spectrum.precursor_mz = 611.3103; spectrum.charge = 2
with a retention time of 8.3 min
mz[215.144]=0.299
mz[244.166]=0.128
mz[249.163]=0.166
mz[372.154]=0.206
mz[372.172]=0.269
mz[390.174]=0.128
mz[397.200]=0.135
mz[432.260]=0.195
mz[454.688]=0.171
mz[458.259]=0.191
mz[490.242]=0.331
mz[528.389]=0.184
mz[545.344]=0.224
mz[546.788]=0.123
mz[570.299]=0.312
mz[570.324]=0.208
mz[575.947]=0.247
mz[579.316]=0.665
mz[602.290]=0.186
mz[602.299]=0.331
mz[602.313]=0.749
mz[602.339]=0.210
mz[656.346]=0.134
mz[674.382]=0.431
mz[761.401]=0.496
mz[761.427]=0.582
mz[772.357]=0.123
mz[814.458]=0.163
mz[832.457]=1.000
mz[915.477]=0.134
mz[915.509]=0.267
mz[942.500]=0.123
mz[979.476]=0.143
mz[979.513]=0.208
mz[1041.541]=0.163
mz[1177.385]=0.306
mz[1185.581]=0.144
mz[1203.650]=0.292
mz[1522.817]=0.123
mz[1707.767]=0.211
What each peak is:
mz,ion
432.260,y3 +KER
545.344,y4 +I
674.382,y5 +E
761.427,y6 +S
832.457,y7 +A
979.476,y8 +M(ox)
490.242,y8++
546.788,y9++ +L
390.174,b3 +ELM(ox)
814.458,y7-H2O
372.154,b3-H2O
772.357,b7-H2O
215.144,a2
579.316,parent-CH4SO++
602.299,parent-H2O++
Suggested sequence: ELM(ox)ASEIKER (confident, 99%)
Modifications: oxidation on M3 | Formula: C50H88N14O19S | Theoretical neutral mass: 1220.6071 Da | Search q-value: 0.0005 | Neutral mass: 1220.606 Da

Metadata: The proteins had been digested by trypsin. Run on Q Exactive HF.